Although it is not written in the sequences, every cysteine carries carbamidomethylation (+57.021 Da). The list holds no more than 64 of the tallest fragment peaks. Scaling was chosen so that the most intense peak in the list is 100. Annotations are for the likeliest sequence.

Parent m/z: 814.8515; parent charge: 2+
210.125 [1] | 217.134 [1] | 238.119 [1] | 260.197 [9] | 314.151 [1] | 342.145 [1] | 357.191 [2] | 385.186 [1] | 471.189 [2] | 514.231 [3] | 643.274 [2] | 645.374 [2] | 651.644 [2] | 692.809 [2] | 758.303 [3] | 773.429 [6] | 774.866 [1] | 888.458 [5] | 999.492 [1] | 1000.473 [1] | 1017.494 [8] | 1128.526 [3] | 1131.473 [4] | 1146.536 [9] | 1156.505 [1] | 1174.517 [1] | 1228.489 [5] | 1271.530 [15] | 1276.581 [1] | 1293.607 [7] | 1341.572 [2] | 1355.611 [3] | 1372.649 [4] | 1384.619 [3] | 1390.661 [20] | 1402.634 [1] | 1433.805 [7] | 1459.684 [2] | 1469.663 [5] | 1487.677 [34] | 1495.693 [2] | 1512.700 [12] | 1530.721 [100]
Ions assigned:
ion	m/z
b3-H3PO4	238.119
y2	260.197
b4-H3PO4	385.186
b5-H3PO4	514.231
b6-H3PO4	643.274
y5	645.374
b12-H3PO4²⁺	692.809
b7-H3PO4	758.303
y6	773.429
y7	888.458
y8-H2O	999.492
y8-NH3	1000.473
y8	1017.494
y9-H2O	1128.526
y9	1146.536
b10-H3PO4	1156.505
b11-H3PO4	1271.530
y10-NH3	1276.581
y10	1293.607
y11-H2O	1372.649
b12-H3PO4	1384.619
y11	1390.661
y12-H3PO4	1459.684
Sequence: AS(+79.97)PFEEDQNRDLK, secure, 99%
Molecular formula: C65H102N19O28P | Calculated monoisotopic mass: 1627.6879 Da | Bonds covered: 8 of 12 | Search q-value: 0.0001 | Source protein: Pumilio homolog 2 (PUM2, Q8TB72) | Protein positions: 135-147 | Protein's organism: Homo sapiens | Precursor neutral mass: 1627.688 Da

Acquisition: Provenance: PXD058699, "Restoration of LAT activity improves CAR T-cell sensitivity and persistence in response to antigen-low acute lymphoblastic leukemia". In terms of species, the sample is from Homo sapiens. Proteins were cut into peptides with trypsin. The data come from Q Exactive HF-X. Fragment m/z values are singly charged equivalents where a charge could be assigned, and as recorded otherwise.